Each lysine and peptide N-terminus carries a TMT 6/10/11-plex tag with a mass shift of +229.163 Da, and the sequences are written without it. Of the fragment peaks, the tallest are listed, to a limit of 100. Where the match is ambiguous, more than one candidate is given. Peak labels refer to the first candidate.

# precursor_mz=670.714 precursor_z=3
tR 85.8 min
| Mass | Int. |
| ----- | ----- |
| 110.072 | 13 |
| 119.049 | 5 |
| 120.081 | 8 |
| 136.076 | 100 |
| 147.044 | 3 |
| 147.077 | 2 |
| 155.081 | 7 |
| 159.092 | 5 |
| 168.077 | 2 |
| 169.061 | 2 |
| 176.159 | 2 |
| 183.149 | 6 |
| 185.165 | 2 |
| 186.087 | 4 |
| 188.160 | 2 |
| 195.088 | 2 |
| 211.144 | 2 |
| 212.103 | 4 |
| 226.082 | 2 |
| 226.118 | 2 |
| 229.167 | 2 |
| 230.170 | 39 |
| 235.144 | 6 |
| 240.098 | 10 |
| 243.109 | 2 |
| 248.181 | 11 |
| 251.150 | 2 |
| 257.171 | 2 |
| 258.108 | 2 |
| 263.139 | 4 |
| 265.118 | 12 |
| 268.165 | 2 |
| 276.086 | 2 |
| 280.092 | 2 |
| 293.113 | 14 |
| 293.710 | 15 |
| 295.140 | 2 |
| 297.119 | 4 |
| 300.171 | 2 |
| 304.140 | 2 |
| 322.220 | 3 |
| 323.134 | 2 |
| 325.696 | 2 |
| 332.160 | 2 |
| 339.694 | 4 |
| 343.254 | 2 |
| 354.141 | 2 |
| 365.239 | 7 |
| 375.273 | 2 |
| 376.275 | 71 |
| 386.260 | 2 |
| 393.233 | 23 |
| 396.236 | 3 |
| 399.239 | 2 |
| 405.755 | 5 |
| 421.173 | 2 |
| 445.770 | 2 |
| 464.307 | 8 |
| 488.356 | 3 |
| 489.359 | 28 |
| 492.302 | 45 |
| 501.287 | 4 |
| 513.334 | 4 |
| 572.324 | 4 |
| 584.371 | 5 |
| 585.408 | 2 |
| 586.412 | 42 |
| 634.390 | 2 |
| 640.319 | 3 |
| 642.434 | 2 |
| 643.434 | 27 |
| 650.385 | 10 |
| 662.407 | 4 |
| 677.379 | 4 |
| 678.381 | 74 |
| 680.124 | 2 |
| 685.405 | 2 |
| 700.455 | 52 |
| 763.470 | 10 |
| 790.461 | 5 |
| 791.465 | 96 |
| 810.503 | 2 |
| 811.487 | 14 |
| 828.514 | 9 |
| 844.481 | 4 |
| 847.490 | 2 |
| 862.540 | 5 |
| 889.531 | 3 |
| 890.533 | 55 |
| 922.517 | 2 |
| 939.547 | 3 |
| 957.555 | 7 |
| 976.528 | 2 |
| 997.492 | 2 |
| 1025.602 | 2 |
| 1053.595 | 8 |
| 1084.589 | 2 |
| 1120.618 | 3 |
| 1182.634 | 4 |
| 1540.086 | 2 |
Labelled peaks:
m/z 376.275: y1 +K
m/z 489.359: y2 +L
m/z 586.412: y3 +P
m/z 293.710: y3^2
m/z 643.434: y4 +G
m/z 322.220: y4^2
m/z 700.455: y5 +G
m/z 828.514: y6 +Q
m/z 957.555: y7 +E
m/z 1120.618: y8 +Y
m/z 393.233: b1 +Y
m/z 492.302: b2 +V
m/z 678.381: b3 +W
m/z 791.465: b4 +L
m/z 890.533: b5 +V
m/z 1053.595: b6 +Y
m/z 1182.634: b7 +E
m/z 811.487: y6-NH3
m/z 939.547: y7-H2O
m/z 365.239: a1
m/z 464.307: a2
m/z 650.385: a3
m/z 763.470: a4
m/z 862.540: a5
m/z 1025.602: a6
m/z 155.081: internal GP
m/z 183.149: internal PL-CO
m/z 186.087: internal QG
m/z 211.144: internal PL
m/z 212.103: internal GGP
m/z 235.144: internal VY-CO
m/z 240.098: internal EQ-H2O
m/z 243.109: internal QGG
m/z 258.108: internal EQ
m/z 263.139: internal VY
m/z 265.118: internal YE-CO
m/z 268.165: internal GPL
m/z 293.113: internal YE
m/z 300.171: internal WL
m/z 399.239: internal VWL
m/z 421.173: internal YEQ
m/z 136.076: imm. Y
m/z 159.092: imm. W
m/z 230.170: whole tag
Match: YVWLVYEQGGPLK
Est. probability: 99%
Calculated monoisotopic mass: 2009.1392 Da | Share of listed intensity explained: 83% | Cleavages seen: 12 of 12 | Residues the ladder does not order: none

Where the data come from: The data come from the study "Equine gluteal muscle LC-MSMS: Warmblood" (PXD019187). Sample species: Equus caballus. Sample conditions: strain: Warmblood; material: gluteus medius muscle; mixed groups: myofibrillar myopathy and control horses in one TMT10 set; extract: RIPA buffer protein extract, tryptic peptides. The proteins underwent trypsin digestion. The mass spectrometer used for acquisition was Q Exactive HF.